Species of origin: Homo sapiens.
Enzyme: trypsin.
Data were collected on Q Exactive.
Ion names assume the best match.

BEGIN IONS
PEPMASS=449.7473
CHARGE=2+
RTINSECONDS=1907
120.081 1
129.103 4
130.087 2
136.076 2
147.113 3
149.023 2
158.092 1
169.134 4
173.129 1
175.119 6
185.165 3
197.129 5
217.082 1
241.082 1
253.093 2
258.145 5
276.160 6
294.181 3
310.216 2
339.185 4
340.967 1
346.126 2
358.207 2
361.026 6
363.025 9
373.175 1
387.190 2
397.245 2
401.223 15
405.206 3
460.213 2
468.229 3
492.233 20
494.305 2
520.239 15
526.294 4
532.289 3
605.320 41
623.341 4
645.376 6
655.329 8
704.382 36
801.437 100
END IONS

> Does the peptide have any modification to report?
No.

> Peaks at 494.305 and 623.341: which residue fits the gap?
The gap comes to 129.036. The residue that fits is glutamate (E), residue mass 129.043.

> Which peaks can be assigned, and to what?
y1 +K 147.11
y2 +E 276.16
y3 +E 405.21
y4 +S 492.23
y5 +I 605.32
y6 +V 704.38
y7 +P 801.44
y7²⁺ 401.22
b3 +PPV 294.18
b5 +IS 494.31
b6 +E 623.34
y1-H2O 129.10
y1-NH3 130.09
y2-H2O 258.15
y3-H2O 387.19
int(PV-CO) 169.13
int(PV) 197.13
int(SE) 217.08
int(PVI) 310.22
int(SEE) 346.13
int(PVIS) 397.25
int(PVISEE) 655.33

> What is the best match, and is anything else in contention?
PPVISEEK [0.99]

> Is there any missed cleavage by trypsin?
No missed sites.

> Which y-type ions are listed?
y1, y2, y3, y4, y5, y6 and y7.

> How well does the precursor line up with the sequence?
The calculated value is m/z 449.7477, and the resulting error is -0.8 ppm.